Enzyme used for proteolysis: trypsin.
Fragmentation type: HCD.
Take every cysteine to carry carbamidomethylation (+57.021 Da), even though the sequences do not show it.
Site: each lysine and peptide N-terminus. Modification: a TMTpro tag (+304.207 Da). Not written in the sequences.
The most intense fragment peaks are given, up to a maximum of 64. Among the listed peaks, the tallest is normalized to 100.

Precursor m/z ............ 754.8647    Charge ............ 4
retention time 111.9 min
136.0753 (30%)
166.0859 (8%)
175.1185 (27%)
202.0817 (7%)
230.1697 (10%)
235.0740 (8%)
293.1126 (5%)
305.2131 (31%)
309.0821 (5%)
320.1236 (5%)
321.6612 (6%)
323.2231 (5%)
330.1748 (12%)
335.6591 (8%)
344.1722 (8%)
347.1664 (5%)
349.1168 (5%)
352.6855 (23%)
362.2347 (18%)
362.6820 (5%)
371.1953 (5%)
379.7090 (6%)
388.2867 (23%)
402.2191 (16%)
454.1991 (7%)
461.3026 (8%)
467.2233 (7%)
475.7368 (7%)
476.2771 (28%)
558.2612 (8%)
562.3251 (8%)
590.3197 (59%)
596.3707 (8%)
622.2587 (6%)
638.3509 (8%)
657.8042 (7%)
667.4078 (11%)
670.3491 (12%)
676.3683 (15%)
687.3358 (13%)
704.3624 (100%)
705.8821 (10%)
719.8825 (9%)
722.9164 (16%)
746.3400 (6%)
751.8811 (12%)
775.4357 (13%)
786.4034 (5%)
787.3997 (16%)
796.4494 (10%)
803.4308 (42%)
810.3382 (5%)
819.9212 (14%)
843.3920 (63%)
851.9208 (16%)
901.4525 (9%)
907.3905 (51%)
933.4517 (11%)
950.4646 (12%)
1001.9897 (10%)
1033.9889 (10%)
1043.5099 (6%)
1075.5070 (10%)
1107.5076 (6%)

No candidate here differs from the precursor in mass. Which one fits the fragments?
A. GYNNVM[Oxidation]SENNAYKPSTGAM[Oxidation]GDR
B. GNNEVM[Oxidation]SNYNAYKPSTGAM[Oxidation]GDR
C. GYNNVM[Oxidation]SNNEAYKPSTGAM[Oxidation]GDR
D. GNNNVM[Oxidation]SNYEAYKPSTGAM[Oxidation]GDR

Option D. Ion matches (b and y): 11 for A, 12 for B, 11 for C and 19 for D.

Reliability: 0.99
Labelled peaks: 136.08 -> Y immonium, 175.12 -> y1, 202.08 -> internal-SN, 235.07 -> internal-M[Oxidation]S, 293.11 -> internal-YE, 305.21 -> whole tag, 347.17 -> y3, 349.12 -> internal-M[Oxidation]SN, 362.23 -> b1, 454.20 -> y9(2+), 476.28 -> b2, 558.26 -> y6-64, 562.33 -> a3, 590.32 -> b3, 596.37 -> internal-YK, 622.26 -> y6, 638.35 -> y10-64(2+), 667.41 -> internal-AYK, 670.35 -> y10(2+), 676.37 -> a4, 687.34 -> b4-17, 704.36 -> b4, 719.88 -> y11-64(2+), 746.34 -> y8-64, 751.88 -> y11(2+), 775.44 -> a5, 786.40 -> b5-17, 787.40 -> y12(2+), 796.45 -> internal-EAYK, 803.43 -> b5, 810.34 -> y8, 819.92 -> y13-64(2+), 843.39 -> y9-64, 851.92 -> y13(2+), 901.45 -> y14-64(2+), 907.39 -> y9, 933.45 -> y14(2+), 950.46 -> b6, 1001.99 -> y16-64(2+), 1033.99 -> y16(2+), 1075.51 -> y17-64(2+), 1107.51 -> y17(2+)